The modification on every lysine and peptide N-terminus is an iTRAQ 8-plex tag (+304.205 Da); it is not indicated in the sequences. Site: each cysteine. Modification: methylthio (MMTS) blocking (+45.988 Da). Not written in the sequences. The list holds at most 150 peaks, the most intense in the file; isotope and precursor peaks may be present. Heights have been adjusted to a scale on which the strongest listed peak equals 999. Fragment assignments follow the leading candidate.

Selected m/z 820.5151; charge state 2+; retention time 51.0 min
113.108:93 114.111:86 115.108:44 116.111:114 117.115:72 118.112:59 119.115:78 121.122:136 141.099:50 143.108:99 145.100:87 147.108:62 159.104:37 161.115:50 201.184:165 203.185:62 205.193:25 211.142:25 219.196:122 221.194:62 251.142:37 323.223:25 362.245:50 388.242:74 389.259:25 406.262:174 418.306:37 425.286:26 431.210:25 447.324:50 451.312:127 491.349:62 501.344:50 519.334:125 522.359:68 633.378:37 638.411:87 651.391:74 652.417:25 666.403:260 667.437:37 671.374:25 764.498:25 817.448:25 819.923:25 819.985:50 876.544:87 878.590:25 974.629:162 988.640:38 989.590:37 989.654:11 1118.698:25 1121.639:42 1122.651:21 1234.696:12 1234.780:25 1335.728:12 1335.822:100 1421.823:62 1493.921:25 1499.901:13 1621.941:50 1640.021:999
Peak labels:
mz,ion
113.11,reporter
114.11,reporter
115.11,reporter
116.11,reporter
117.12,reporter
118.11,reporter
119.12,reporter
121.12,reporter
406.26,b1
451.31,y1
491.35,a2
501.34,b2-H2O
522.36,y2
633.38,y3-H2O
638.41,a3
651.39,y3
666.40,b3
764.50,y4
876.54,b5
974.63,y6
1118.70,b7
1234.78,y8
Hits:
- TLFPLIEAK (almost certain, 99%)
Formula: C64[13C]14H130N16[15N]2O19 | Calculated mass: 1639.0170 Da | Bond coverage: 6 of 8 | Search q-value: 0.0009 | From protein: X-ray repair cross-complementing protein 5 (XRCC5, P13010) | Species: Homo sapiens | Order taken from the database: L2-F3, P4-L5

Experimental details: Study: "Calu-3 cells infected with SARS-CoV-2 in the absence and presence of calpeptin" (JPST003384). The sample analysed here came from Homo sapiens. Sample details: strain: Calu-3; material: cells. Cleavage enzyme: trypsin. Acquisition was done on TripleTOF 5600.